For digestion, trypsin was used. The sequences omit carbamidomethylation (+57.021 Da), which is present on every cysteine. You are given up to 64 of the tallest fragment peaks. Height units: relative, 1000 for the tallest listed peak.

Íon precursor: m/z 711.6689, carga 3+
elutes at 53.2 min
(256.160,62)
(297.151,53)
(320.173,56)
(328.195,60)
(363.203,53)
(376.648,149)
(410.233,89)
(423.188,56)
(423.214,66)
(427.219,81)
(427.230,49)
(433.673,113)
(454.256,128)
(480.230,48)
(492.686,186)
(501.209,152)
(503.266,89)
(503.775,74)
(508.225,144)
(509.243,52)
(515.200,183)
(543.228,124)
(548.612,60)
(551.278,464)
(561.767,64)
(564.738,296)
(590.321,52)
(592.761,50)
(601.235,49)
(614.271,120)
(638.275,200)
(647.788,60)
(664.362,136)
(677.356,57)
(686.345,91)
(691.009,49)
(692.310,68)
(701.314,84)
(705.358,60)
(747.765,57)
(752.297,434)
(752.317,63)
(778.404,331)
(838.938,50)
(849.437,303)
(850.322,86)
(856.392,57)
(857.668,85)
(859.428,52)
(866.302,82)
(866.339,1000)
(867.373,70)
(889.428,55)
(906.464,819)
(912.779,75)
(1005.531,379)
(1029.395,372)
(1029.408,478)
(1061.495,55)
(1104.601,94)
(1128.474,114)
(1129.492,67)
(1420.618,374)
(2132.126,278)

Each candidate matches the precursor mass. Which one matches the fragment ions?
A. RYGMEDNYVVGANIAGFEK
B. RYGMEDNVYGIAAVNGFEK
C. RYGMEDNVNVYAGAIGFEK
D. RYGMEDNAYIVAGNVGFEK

Answer A: RYGMEDNYVVGANIAGFEK.

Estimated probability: 0.99
Assigned peaks: 320.173: b2, 376.648: b6^2+, 423.214: y3, 433.673: b7^2+, 503.266: y10^2+, 508.225: b4, 515.200: b8^2+, 551.278: y5, 564.738: b9^2+, 614.271: b10^2+, 664.362: y6, 752.297: b6, 778.404: y7, 849.437: y8, 866.339: b7, 889.428: y9-NH3, 906.464: y9, 1005.531: y10, 1029.408: b8, 1104.601: y11, 1128.474: b9